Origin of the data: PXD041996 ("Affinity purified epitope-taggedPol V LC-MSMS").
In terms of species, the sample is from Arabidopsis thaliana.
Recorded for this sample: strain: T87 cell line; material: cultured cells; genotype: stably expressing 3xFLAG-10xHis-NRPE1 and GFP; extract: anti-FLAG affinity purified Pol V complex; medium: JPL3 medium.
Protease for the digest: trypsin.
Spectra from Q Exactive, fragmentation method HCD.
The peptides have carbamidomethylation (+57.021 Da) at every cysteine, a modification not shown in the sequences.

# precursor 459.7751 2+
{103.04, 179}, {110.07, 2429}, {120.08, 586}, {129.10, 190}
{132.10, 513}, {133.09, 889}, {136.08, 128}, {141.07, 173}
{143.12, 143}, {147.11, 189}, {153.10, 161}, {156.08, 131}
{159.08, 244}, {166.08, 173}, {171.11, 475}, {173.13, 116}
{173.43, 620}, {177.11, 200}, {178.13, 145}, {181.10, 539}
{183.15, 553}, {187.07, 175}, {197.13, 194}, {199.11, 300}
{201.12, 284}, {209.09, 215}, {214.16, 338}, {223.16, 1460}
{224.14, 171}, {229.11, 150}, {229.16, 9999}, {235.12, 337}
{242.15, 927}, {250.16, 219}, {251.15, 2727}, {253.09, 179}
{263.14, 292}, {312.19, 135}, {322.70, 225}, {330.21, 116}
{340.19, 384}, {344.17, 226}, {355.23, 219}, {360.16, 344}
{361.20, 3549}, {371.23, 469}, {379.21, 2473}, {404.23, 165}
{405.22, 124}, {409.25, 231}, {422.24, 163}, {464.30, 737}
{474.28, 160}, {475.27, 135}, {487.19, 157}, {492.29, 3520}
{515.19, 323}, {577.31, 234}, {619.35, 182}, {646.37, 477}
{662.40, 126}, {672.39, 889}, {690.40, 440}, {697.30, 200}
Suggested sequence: HLQLPTPI (confidence 99%)
Modified residues: none | Formula: C43H71N11O11 | Precursor error: +2.4 ppm | Bonds covered: 6 of 7 | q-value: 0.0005 | Neutral mass: 917.536 Da | Peptide ends: one end was not made by the enzyme
What each peak is: y1 = 132.10; y2 = 229.16; y3 = 330.21; b2 = 251.15; b3 = 379.21; b4 = 492.29; b6 = 690.40; y3-H2O = 312.19; y4-H2O = 409.25; b3-H2O = 361.20; b4-H2O = 474.28; b4-NH3 = 475.27; b6-H2O = 672.39; a2 = 223.16; a4 = 464.30; a6 = 662.40; int. PT-CO = 171.11; int. PT-H2O = 181.10; int. PT = 199.11; int. LQ-CO = 214.16; int. LQ = 242.15; int. LQL = 355.23; imm(H) = 110.07